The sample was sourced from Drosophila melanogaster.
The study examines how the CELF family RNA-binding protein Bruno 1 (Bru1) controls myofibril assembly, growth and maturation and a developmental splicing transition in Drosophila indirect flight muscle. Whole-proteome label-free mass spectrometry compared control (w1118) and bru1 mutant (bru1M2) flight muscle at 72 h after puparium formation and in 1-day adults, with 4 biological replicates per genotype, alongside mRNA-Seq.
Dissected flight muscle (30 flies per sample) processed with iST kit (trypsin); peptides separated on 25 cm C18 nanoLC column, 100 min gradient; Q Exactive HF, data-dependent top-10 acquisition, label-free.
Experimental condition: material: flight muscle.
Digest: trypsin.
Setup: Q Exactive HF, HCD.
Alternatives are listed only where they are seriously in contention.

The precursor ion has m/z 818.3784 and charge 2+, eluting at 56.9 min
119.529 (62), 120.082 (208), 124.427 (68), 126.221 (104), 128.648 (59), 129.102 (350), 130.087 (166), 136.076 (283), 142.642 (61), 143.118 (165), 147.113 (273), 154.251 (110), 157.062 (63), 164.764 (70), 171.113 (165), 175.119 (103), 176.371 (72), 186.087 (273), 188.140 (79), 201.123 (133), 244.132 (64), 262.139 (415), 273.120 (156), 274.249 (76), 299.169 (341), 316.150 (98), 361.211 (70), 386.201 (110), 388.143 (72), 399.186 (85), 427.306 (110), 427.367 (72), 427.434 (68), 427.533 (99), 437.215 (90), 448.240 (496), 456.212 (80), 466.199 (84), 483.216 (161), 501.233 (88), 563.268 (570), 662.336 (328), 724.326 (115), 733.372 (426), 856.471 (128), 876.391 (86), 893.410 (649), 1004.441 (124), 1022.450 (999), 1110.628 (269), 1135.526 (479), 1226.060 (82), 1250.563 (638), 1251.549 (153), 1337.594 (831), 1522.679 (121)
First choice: IGQSDIEC[+57.0215]AVDSVDK
Assignment confidence: very strong
Modified residues: carbamidomethylation on C8
Molecular formula: C66H110N18O28S
Calculated mass: 1634.7458 Da
Precursor error: -2.2 ppm
Share of listed intensity explained: 75%
Backbone bonds with an ion: 14 of 14
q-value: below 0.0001
Source protein: LD43819p (Dmel\CG1416, Q9V9Q4)
Protein positions: 49-63
Observed mass: 1634.742 Da
Order taken from the database: none
Fragment matches: 129.102 y1-H2O, 130.087 y1-NH3, 143.118 a2, 147.113 y1, 171.113 b2, 186.087 internal-GQ, 244.132 y2-H2O, 262.139 y2, 273.120 internal-GQS, 299.169 b3, 316.150 internal-SDI, 361.211 y3, 386.201 b4, 448.240 y4, 483.216 b5-H2O, 501.233 b5, 563.268 y5, 662.336 y6, 724.326 y13-H2O^2, 733.372 y7, 876.391 y8-NH3, 893.410 y8, 1004.441 y9-H2O, 1022.450 y9, 1135.526 y10, 1250.563 y11, 1337.594 y12, 1522.679 y14